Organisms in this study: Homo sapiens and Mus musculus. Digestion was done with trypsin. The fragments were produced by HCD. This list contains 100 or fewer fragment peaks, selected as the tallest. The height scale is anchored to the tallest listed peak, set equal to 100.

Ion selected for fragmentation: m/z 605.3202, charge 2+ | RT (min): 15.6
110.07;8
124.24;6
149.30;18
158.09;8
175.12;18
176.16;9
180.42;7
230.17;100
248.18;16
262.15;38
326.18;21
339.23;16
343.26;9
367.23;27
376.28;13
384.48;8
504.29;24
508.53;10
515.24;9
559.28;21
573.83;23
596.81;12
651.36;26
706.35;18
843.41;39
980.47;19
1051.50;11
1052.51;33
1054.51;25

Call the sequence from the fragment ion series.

The precursor ion (m/z 605.3202, charge 2+) has a neutral mass of 1208.626 Da.

y ladder from the C-terminus, baseline water + proton = 19.018:
y1 175.12: +156.10 = R
y2 262.15: +87.03 = S
y ion 559.28: +297.13 = a gap, left open
y ion 706.35: +147.07 = F
y ion 843.41: +137.06 = H
From the final y ion to the full peptide (MH+): 366.22 = H with the terminal +229.16

b series, reading in from the N-terminus, initial value a proton (1.007):
b1 367.23: +366.22 = H with the terminal +229.16
b2 504.29: +137.06 = H
b3 651.36: +147.07 = F

Reading, N- to C-terminus: [+229.1629]-HHF<297.13>SR (unresolved stretches are given as masses).

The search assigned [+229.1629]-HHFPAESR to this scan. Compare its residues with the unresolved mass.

PAE accounts for the 297.13 gap (calc. 297.132).
Calculated mass 1208.625 Da; observed 1208.626 Da.

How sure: high, 99%
Peak annotations:
ion	m/z
y(1) +R	175.12
y(2) +S	262.15
y(5) +PAE	559.28
y(6) +F	706.35
y(7) +H	843.41
b(1) +[+229.1629]-H	367.23
b(2) +H	504.29
b(3) +F	651.36
y(1)-NH3	158.09
a(1)	339.23
Imm-H	110.07
cleaved tag	230.17